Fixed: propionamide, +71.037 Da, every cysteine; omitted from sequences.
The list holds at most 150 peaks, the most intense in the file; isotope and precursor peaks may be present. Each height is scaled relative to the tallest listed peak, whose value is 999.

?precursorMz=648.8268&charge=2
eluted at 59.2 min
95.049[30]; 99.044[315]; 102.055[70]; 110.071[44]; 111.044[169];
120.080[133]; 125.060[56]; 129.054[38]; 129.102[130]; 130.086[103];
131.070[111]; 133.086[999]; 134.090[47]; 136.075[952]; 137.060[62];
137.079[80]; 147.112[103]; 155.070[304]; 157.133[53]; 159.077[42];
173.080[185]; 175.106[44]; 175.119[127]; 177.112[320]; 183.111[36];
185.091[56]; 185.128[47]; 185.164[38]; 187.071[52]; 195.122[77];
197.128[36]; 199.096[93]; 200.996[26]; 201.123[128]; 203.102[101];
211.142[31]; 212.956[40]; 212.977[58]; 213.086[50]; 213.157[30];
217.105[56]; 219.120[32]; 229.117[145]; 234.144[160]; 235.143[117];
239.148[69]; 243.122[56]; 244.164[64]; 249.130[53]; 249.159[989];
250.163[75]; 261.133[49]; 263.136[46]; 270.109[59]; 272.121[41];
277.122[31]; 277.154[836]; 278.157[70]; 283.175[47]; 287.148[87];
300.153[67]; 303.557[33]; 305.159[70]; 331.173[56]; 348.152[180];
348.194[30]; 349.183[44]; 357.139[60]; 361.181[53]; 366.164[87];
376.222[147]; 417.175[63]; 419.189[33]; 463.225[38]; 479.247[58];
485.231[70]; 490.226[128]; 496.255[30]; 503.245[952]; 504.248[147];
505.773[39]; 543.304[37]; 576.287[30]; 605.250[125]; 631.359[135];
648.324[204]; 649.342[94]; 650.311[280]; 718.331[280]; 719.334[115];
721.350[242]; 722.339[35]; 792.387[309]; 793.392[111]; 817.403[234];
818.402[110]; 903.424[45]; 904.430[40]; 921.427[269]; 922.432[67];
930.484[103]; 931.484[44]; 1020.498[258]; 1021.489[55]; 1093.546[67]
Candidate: LYVEAAFPGDSK
ID confidence: firm, 99%
Chemical formula: C60H89N13O19; Theoretical neutral mass: 1295.6398 Da; Precursor error: -0.6 ppm; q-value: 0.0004; Protein: Neprilysin (MME, E1BPL8); Protein positions: 426-437
Ions assigned: a2+ at 249.159; y5+ at 503.245; immonium Y at 136.075; b2+ at 277.154; y8+ at 792.387; y9+ at 921.427; y10+ at 1020.498; y7+ at 721.350; y2+ at 234.144; y5+ isotope at 504.248; b3+ at 376.222; internal VE at 229.117; immonium F at 120.080; y1-H2O+ at 129.102; internal VE-CO at 201.123; internal YV-CO at 235.143; y8+ isotope at 793.392; y1-NH3+ at 130.086; y1+ at 147.112; immonium Y isotope at 137.079; a2+ isotope at 250.163; immonium E at 102.055; b2+ isotope at 278.157; y5-H2O+ at 485.231; internal VEA at 300.153; y9+ isotope at 922.432; internal FPGD at 417.175; internal PGDS at 357.139; internal PGD at 270.109; y7++ at 361.181; internal YV at 263.136; y9-H2O+ at 903.424; internal EAA at 272.121; y9-H2O+ isotope at 904.430; internal EAAF at 419.189

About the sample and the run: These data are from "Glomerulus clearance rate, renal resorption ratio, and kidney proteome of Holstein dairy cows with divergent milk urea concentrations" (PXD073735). Organism: Bos taurus. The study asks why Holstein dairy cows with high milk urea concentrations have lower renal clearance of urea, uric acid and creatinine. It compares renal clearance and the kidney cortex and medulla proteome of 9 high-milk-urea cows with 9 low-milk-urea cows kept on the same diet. Sample conditions: strain: German Holstein; material: kidney cortex and medulla; medium: total mixed ration, 15% crude protein. Peptides were generated by digestion with trypsin. Recorded on Q Exactive HF.